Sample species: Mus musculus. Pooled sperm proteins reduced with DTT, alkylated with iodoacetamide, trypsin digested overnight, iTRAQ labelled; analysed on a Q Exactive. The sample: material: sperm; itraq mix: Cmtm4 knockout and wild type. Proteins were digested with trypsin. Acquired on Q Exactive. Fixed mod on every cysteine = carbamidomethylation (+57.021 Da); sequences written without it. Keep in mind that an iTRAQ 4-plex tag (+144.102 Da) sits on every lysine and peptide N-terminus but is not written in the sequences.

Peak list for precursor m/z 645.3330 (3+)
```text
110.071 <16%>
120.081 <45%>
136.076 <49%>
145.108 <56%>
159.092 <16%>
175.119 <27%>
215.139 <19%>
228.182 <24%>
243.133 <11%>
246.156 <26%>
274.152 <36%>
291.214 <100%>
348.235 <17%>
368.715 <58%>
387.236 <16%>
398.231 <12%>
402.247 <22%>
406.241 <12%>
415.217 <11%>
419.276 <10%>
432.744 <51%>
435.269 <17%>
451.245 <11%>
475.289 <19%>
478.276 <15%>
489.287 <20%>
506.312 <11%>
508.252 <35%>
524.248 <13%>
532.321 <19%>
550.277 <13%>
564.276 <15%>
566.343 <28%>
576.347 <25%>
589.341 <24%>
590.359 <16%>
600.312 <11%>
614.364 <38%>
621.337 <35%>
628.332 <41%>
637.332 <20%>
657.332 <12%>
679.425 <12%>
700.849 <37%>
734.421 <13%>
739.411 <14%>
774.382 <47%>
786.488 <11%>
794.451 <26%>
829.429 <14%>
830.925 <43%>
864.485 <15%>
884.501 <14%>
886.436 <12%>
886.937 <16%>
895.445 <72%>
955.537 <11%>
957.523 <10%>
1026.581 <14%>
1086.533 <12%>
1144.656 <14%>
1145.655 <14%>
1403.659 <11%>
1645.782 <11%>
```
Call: no reliable match
Neutral mass: 1932.977 Da